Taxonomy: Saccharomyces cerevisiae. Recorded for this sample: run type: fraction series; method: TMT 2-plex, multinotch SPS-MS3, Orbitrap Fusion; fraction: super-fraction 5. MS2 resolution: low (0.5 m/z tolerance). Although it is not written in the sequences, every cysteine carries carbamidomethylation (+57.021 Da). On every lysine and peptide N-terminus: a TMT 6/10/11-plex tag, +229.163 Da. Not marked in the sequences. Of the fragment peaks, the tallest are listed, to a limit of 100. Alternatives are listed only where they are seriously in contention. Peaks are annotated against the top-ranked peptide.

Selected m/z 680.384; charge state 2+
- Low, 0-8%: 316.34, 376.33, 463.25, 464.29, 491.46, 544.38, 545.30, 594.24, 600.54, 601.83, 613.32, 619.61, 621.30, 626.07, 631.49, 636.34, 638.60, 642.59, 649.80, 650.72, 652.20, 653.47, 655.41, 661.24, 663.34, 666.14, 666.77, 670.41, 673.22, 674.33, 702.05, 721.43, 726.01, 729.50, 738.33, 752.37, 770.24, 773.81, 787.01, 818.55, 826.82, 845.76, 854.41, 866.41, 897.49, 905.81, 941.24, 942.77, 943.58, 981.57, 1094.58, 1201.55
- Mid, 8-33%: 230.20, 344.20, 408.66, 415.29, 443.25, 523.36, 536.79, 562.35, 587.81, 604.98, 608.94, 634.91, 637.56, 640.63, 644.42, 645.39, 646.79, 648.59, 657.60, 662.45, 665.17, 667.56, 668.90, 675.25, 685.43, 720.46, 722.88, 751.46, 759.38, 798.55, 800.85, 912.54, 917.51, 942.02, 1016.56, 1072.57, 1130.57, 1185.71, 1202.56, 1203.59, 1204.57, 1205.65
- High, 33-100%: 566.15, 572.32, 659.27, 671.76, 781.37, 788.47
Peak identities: 562.35 y4+, 675.25 y5+, 788.47 y6+, 917.51 y7+, 1016.56 y8+, 344.20 b1+, 443.25 b2+, 572.32 b3+, 685.43 b4+, 798.55 b5+, 912.54 b6+, 1072.57 b7+, 1185.71 b8+, 545.30 y4-NH3+, 415.29 a2+, 544.38 a3+, 671.76 precursor-H2O++
ID: NVELLNCIR
Chance of being right: 99%
Modifications: only the fixed ones
Monoisotopic mass: 1358.7543 Da
Share of listed intensity explained: 29%
From protein: Protein MLP2 (MLP2, P40457)
Residues: 526-534